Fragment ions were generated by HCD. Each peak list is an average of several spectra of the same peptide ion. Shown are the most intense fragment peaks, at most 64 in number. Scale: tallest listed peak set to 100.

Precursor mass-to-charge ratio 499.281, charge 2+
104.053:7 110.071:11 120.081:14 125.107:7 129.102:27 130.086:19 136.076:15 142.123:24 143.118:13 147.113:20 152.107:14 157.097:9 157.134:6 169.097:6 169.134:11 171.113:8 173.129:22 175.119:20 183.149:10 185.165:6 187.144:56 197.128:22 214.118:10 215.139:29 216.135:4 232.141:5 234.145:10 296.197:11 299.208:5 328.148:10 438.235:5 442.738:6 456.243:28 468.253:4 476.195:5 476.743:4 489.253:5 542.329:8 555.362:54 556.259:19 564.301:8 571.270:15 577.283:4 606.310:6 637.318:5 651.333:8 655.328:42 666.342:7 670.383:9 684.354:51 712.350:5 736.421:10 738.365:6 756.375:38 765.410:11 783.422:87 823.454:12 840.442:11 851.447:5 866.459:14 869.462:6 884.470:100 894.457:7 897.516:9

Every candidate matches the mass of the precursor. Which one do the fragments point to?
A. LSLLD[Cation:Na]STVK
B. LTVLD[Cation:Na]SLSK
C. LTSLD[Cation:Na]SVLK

The peptide is LTVLD[Cation:Na]SLSK (B).

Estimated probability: 99%
What each peak is:
mz,ion
129.102,y1-H2O
130.086,y1-NH3
147.113,y1
187.144,a2
197.128,b2-H2O
215.139,b2
216.135,y2-H2O
234.145,y2
296.197,b3-H2O
442.738,y8++
564.301,b5
571.270,y5
651.333,b6
666.342,y6-H2O
684.354,y6
765.410,y7-H2O
783.422,y7
823.454,a8
851.447,b8
866.459,y8-H2O
884.470,y8